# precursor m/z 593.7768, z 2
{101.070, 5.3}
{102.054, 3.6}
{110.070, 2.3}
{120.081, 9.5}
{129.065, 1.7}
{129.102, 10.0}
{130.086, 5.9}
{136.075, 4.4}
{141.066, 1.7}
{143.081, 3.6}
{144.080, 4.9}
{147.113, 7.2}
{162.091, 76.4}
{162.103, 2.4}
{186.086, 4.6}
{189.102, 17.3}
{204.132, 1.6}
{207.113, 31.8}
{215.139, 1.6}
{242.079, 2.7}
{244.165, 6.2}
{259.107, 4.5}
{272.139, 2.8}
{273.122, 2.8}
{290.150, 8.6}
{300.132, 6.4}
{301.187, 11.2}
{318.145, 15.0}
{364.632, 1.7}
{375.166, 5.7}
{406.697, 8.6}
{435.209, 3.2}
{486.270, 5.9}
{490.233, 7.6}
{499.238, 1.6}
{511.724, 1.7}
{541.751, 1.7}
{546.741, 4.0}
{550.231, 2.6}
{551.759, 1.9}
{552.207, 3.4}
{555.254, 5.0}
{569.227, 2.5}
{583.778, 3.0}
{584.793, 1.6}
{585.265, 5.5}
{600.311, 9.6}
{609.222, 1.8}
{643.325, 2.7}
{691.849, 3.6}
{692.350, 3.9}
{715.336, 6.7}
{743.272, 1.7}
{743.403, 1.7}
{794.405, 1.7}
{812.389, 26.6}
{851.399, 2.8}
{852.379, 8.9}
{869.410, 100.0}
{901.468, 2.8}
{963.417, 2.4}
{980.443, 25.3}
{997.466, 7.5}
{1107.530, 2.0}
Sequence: [+42.0106]-FQGPDNGQGPK
ID confidence: 99%
Not ruled out: none
Molecular formula: C51H75N15O18
Calculated mass: 1185.5415 Da
From protein: Thioredoxin-like protein 1 (TXNL1, O43396)
Protein's organism: Homo sapiens
Precursor neutral mass: 1185.539 Da
Stretches of unproven order: G7-Q8
Identified fragments: imm. Q (101.07) | imm. F (120.08) | y1-H2O (129.10) | y1-NH3 (130.09) | y1 (147.11) | a1 (162.09) | int(QG) (186.09) | y2 (244.17) | a2 (290.15) | b2-H2O (300.13) | y3 (301.19) | b2 (318.15) | b3 (375.17) | y8^2+ (406.70) | y9^2+ (435.21) | y5 (486.27) | y10-H2O^2+ (490.23) | y10^2+ (499.24) | int(PDNGQG) (569.23) | prec-NH3^2+ (585.27) | y6 (600.31) | y7 (715.34) | y8 (812.39) | y9-H2O (851.40) | y9-NH3 (852.38) | y9 (869.41) | y10-NH3 (980.44) | y10 (997.47)

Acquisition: Species of origin: Homo sapiens. The sample was digested using trypsin. The spectra were recorded with HCD fragmentation.